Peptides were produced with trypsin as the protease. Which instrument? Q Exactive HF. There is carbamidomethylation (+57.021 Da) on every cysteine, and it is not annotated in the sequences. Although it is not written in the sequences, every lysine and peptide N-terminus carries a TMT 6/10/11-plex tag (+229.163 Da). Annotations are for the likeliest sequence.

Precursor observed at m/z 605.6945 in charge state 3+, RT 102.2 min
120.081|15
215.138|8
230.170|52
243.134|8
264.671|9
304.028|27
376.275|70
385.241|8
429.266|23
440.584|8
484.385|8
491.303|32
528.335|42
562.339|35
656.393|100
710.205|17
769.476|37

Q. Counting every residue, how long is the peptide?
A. 12 amino acid residues.

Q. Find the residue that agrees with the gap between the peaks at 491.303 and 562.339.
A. The interval measures 71.036 and matches alanine (A), residue mass 71.037.

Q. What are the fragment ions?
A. [(215.14, "LE-28 internal"), (230.17, "cleaved tag"), (243.13, "LE internal"), (376.28, "y1"), (429.27, "b2"), (491.30, "y2"), (528.34, "b3"), (562.34, "y3"), (656.39, "b4"), (769.48, "b5")]

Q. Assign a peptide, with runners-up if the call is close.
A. QAVQILEELADK, high

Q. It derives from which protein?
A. Endophilin-A2 (Sh3gl1, Q62419), residues 228 to 239.

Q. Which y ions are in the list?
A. y1, y2 and y3.